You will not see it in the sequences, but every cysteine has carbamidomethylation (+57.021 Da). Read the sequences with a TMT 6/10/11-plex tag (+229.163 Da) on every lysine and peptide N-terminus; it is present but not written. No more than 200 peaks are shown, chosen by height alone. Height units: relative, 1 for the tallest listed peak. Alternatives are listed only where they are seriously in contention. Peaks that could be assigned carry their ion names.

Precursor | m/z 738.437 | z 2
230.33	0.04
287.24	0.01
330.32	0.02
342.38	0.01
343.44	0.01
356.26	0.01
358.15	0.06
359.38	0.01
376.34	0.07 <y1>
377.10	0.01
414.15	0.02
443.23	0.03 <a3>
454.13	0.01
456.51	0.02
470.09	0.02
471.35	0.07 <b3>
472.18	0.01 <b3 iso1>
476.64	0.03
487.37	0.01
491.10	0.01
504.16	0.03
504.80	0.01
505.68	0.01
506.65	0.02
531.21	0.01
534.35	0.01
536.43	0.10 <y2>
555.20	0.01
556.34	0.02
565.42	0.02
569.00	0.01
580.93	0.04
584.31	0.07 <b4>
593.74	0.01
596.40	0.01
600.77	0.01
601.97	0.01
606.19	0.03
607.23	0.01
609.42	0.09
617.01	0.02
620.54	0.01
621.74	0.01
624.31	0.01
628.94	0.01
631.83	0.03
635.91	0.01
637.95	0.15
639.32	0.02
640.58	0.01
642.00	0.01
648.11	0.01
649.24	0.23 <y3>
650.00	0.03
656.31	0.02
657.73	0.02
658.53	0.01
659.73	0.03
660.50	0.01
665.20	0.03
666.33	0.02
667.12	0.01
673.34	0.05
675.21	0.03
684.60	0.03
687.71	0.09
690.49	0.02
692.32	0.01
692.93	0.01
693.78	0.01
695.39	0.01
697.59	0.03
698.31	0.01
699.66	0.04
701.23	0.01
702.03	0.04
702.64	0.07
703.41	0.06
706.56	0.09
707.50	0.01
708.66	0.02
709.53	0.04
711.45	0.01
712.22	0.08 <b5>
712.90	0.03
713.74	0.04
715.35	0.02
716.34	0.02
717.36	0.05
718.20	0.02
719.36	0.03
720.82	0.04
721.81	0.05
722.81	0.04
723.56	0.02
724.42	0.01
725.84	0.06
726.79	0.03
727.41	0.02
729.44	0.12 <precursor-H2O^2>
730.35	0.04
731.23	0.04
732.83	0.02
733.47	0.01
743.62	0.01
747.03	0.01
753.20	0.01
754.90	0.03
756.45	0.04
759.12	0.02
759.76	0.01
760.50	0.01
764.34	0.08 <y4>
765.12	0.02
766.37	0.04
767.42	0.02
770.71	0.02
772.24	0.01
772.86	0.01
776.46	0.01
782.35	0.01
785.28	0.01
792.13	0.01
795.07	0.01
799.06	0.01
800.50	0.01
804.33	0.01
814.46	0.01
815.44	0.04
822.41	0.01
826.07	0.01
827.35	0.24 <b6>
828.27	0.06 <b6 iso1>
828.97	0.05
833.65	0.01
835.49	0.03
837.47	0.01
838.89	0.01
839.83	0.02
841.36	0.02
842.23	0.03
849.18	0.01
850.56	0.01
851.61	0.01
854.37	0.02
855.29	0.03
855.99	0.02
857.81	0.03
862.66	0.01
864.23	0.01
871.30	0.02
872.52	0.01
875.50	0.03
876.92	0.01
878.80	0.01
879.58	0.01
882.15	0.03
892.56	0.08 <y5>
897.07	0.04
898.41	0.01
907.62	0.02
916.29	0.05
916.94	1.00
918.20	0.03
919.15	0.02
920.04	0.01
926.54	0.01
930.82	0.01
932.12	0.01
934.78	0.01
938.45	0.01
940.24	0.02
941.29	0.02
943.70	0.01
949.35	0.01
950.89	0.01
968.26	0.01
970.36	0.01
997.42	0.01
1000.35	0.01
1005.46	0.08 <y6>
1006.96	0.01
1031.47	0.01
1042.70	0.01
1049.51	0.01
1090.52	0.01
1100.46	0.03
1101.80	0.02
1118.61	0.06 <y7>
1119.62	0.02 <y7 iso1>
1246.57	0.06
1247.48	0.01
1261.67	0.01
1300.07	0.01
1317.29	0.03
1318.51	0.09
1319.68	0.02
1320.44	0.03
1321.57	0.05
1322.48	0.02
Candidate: GALLQDICK - high, 99%
Calculated mass: 1474.8583 Da
Cleavages seen: 7 of 8
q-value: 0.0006
Neutral mass: 1474.859 Da
Order not shown by the fragments: G1-A2

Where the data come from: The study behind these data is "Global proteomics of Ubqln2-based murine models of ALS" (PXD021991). The study's record names Homo sapiens and Mus musculus. The sample: material: hippocampus; tmt channels: Ubqln2 knockout and wild type littermates mixed; method: TMT10-plex SPS-MS3, Orbitrap Fusion; fraction: 1. The sample was digested using trypsin. Fragment ions were generated by CID. Expect fragment mass errors of up to 0.5 m/z.